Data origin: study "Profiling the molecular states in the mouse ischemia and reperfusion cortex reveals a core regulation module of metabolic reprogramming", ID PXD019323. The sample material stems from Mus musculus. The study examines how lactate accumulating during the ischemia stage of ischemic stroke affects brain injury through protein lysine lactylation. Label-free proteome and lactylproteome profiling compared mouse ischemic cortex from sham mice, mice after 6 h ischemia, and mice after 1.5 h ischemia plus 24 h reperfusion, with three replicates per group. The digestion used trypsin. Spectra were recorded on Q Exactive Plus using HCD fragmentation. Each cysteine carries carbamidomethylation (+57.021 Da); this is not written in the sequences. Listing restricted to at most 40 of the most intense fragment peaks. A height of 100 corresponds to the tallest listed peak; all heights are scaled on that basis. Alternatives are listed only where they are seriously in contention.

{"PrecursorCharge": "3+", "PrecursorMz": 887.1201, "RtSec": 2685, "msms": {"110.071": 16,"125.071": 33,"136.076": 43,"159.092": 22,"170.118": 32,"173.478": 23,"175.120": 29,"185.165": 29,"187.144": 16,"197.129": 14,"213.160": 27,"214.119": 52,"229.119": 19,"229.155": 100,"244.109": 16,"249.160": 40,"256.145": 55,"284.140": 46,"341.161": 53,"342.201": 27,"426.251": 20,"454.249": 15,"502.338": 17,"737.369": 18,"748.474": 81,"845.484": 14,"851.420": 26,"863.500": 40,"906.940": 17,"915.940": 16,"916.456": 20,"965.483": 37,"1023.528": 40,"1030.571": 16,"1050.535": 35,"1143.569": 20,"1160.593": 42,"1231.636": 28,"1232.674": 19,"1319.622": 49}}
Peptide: LYPWGIVEVENQAHCDFVK[+86.0368]LR (prob. 85%); other (prob. 15%)
Chemical formula: C122H183N31O34S
Share of listed intensity explained: 69%
Bond coverage: 13 of 20
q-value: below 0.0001
Neutral mass: 2658.338 Da
Stretches of unproven order: L1-P3, G5-I6, V9-E10, N11-Q12, F17-V18, K19-L20
Peaks accounted for: 110.07: imm H, 136.08: imm Y, 159.09: imm W, 175.12: y1, 185.17: int IV-CO, 213.16: int IV, 229.12: int VE, 244.11: int WG, 249.16: a2, 256.15: int PW-CO, 284.14: int PW, 341.16: int PWG, 342.20: int IVE, 454.25: int PWGI, 502.34: y3, 737.37: y11++, 748.47: y5, 845.48: y6-H2O, 851.42: y13++, 863.50: y6, 906.94: y14-H2O++, 915.94: y14++, 965.48: y15++, 1023.53: y7, 1050.54: y17++, 1143.57: y18++, 1160.59: y8, 1231.64: y9